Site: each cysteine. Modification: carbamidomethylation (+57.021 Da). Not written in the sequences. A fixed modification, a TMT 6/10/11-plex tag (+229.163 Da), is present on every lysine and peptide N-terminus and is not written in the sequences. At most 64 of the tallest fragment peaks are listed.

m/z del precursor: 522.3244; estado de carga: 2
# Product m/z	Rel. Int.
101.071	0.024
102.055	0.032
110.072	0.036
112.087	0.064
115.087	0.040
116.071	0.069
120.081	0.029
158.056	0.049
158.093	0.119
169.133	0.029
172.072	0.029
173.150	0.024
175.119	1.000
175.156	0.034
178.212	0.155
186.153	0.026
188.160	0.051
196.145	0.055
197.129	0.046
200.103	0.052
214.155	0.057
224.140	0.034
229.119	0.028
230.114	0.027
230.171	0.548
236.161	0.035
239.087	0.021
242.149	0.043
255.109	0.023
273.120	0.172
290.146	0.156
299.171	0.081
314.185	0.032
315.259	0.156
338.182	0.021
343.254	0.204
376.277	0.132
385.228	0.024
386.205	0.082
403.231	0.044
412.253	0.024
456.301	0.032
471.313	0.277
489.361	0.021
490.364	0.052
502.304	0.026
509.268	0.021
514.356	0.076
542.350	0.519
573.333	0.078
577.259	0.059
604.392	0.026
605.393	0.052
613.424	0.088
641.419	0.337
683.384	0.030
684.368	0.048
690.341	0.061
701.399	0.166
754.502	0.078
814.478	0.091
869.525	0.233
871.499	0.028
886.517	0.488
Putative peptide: IQAVLDR, probability 99%
Formula: C43[13C]4H83N12[15N]O13 | Mass error: +0.4 ppm | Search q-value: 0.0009 | Measured neutral mass: 1042.634 Da | Residues whose order the peaks leave open: none
Peak assignments:
Imm-Q	101.071
Imm-R-NH3	112.087
y1-NH3	158.093
y1	175.119
int. QA	200.103
int. LD	229.119
intact tag	230.171
y2-NH3	273.120
y2	290.146
int. QAV	299.171
a1	315.259
b1	343.254
y3-NH3	386.205
y3	403.231
int. QAVL	412.253
b2	471.313
y4	502.304
a3	514.356
b3	542.350
y5	573.333
a4	613.424
b4	641.419
y6-H2O	683.384
y6-NH3	684.368
y6	701.399
b5	754.502
b6	869.525

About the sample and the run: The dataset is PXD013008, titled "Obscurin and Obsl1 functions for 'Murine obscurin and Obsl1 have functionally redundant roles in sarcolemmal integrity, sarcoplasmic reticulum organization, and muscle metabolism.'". The origin of the sample is Mus musculus. The sample: run type: fraction series; material: tibialis anterior muscle. Protein cleavage by trypsin. Mass spectrometer LTQ Orbitrap Elite, fragmentation HCD.